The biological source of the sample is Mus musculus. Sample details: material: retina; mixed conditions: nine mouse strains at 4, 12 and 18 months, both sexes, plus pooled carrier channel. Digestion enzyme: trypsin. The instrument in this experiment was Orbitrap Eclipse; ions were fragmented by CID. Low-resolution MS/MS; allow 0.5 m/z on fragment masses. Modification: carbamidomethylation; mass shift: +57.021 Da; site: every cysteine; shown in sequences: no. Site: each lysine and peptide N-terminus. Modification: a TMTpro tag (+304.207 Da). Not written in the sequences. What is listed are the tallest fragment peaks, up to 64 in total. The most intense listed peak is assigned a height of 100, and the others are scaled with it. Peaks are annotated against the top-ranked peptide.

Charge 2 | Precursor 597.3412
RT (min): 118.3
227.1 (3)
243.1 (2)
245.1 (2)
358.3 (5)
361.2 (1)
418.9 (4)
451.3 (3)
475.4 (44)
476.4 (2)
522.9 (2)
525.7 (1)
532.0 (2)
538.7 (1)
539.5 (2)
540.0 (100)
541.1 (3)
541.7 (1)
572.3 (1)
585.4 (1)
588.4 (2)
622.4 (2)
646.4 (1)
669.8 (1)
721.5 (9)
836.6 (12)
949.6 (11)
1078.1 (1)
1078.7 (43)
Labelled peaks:
* 245.1 = y2 +EP
* 358.3 = y3 +L
* 475.4 = b2 +AV
* 622.4 = b3 +F
* 721.5 = b4 +V
* 836.6 = b5 +D
* 949.6 = b6 +L
* 1078.7 = b7 +E
* 227.1 = y2-H2O
* 588.4 = parent-H2O++
* 476.4 = b2 isotope
Match: AVFVDLEP (99%)
Mods: only the fixed ones
Elemental formula: C50[13C]7H89N9[15N]2O16
Precursor error: +1.2 ppm
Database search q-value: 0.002
Measured neutral mass: 1192.668 Da
Peptide ends: one end was not made by the enzyme
Order not fixed by the main ion series: A1-V2